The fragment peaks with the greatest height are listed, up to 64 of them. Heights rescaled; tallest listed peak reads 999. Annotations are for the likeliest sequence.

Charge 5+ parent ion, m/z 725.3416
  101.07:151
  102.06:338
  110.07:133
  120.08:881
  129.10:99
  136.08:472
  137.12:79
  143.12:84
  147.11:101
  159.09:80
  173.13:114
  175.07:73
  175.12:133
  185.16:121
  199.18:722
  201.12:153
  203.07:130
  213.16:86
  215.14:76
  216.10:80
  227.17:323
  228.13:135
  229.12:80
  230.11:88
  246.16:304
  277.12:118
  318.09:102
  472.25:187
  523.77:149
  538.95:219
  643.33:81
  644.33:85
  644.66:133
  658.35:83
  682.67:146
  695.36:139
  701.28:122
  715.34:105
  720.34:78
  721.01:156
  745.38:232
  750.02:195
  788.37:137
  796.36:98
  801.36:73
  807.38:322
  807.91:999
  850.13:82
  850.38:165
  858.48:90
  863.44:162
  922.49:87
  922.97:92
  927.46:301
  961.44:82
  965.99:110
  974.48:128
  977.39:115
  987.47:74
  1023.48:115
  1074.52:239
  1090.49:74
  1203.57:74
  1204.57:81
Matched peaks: 175.12 y1 | 246.16 y2 | 472.25 y4 | 658.35 y6 | 745.38 y7 | 695.36 y13++ | 807.91 y15++ | 538.95 y15+++ | 965.99 y18++ | 644.33 y18+++ | 682.67 y19+++ | 721.01 y20+++ | 750.02 y21+++ | 788.37 y22+++ | 807.38 y23+++ | 850.38 y24+++ | 227.17 b2 | 927.46 b8 | 1074.52 b9 | 1203.57 b10 | 863.44 y16-NH3++ | 199.18 a2 | 173.13 int(LS-CO) | 175.07 int(SS) | 201.12 int(LS) | 203.07 int(DS) | 230.11 int(TQ) | 277.12 int(FE) | 318.09 int(DSD) | 101.07 immonium Q | 102.06 immonium E | 110.07 immonium H | 120.08 immonium F | 644.66 y18+++ isotope | 1204.57 b10 isotope
Possible peptides:
1. LLSVHDFDFEGDSDDSTQPQGHSLHLSSVPEAR (confident)
Explained intensity: 72%
Residues the ladder does not order: S3-D8, S16-Q18, P19-Q20, G21-L26, S28-V29, P30-E31

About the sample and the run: Organism: Homo sapiens. FFPE tissue protein extraction, Super-SILAC spike-in standard, FASP digestion, SAX fractionation into 6 fractions, LC-MS/MS on Q Exactive. Sample conditions: material: prostate tissue (FFPE); method: Super-SILAC spike-in, Q Exactive; extract: whole cell protein extract, FASP, SAX fractionated. Peptides were generated by digestion with trypsin. The method of fragmentation was HCD.